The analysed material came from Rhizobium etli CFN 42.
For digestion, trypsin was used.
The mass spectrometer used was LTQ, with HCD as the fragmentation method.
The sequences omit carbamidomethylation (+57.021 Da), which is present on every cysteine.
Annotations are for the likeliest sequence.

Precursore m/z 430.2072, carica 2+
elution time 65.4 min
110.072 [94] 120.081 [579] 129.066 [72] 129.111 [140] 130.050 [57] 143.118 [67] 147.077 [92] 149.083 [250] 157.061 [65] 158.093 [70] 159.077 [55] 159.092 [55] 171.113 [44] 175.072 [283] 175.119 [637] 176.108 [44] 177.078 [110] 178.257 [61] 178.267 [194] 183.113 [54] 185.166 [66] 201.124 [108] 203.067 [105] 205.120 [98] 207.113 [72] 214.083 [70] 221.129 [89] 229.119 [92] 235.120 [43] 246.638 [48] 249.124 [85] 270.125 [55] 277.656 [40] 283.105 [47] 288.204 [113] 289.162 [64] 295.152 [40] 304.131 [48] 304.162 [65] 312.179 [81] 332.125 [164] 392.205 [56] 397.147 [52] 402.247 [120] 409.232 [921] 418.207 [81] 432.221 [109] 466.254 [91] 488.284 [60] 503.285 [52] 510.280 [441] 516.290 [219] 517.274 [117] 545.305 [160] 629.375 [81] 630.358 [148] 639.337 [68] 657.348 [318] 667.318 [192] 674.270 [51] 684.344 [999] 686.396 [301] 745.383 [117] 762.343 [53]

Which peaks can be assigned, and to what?
409.232 y3; 175.119 y1; 120.081 immonium F; 510.280 y4; 657.348 y5; 175.072 a2; 332.125 b3-H2O; 203.067 b2; 110.072 immonium H; 221.129 int(FT-CO); 249.124 int(FT); 312.179 y2; 158.093 y1-NH3; 639.337 y5-H2O; 392.205 y3-NH3; 246.638 y4-H2O 2+; 235.120 int(PH); 295.152 y2-NH3

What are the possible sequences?
- DSFTPHR - 99%